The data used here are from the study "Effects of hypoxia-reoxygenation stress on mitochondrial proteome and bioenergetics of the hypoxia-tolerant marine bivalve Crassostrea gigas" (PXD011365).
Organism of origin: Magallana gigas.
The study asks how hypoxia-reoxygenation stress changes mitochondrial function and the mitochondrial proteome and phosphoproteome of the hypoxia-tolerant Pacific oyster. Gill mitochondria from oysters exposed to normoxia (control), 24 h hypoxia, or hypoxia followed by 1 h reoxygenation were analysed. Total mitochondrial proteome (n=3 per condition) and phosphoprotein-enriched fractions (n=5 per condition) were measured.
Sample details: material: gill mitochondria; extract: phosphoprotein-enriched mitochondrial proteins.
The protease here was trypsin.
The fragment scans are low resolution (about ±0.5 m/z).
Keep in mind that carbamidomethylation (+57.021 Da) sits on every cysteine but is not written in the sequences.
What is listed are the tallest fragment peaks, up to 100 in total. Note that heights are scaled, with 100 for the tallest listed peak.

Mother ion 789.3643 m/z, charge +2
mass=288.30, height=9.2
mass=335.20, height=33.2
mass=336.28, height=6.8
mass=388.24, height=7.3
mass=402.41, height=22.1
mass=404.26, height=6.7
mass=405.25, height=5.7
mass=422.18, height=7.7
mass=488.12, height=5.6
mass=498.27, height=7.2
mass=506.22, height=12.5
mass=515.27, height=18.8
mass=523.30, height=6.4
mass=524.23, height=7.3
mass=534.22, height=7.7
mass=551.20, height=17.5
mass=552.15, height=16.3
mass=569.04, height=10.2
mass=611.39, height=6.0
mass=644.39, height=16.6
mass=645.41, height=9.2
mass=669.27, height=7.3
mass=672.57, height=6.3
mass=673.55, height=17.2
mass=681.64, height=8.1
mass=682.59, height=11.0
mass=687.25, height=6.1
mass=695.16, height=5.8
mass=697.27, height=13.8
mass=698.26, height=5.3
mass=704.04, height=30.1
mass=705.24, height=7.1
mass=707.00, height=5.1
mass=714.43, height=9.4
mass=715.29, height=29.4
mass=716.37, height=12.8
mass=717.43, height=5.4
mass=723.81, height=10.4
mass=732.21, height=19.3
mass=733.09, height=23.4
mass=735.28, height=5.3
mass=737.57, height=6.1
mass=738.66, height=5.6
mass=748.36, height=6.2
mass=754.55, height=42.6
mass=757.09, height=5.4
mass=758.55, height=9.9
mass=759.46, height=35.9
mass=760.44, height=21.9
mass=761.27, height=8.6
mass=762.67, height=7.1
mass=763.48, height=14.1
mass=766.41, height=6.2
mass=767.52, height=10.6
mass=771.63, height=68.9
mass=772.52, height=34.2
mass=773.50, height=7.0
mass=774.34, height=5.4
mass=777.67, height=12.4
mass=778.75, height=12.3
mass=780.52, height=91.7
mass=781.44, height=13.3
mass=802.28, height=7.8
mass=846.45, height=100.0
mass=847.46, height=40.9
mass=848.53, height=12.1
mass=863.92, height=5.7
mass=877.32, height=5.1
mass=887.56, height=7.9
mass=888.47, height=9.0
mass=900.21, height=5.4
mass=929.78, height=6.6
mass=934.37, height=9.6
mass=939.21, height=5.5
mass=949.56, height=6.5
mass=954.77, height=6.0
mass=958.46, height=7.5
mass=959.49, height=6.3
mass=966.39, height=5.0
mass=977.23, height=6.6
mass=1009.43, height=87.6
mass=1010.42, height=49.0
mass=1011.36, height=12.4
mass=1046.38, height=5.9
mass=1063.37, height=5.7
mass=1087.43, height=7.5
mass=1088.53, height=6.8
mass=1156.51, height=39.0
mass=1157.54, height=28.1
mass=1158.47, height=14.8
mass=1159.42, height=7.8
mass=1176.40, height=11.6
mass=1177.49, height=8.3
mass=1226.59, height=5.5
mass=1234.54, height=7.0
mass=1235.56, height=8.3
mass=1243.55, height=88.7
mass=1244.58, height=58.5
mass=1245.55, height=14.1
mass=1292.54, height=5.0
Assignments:
mz,ion
288.30,y2
335.20,b3
404.26,b4-H2O
422.18,b4
498.27,y4-NH3
515.27,y4
551.20,b5-H2O
644.39,y5
645.41,y5 isotope
704.04,y11++
715.29,b6-NH3
716.37,b6-NH3 isotope
732.21,b6
759.46,y6
760.44,y6 isotope
780.52,parent-H2O++
802.28,b7-NH3
846.45,y7
847.46,y7 isotope
934.37,b8
1009.43,y8
1010.42,y8 isotope
1046.38,b9-NH3
1063.37,b9
1156.51,y9
1157.54,y9 isotope
1176.40,b10
1177.49,b10 isotope
1226.59,y10-NH3
1243.55,y10
1244.58,y10 isotope
Potential peptides:
- NGYSFYSDELNLR [near certain]
Modifications: none
Formula: C70H100N18O24
Calculated mass: 1576.7158 Da
Error: -1.1 ppm
Share of listed intensity explained: 56%
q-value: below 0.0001
From protein: Fibropellin-1 (A0A8W8JHD7)
Protein positions: 610-622
Taxon: Magallana gigas
Neutral mass: 1576.714 Da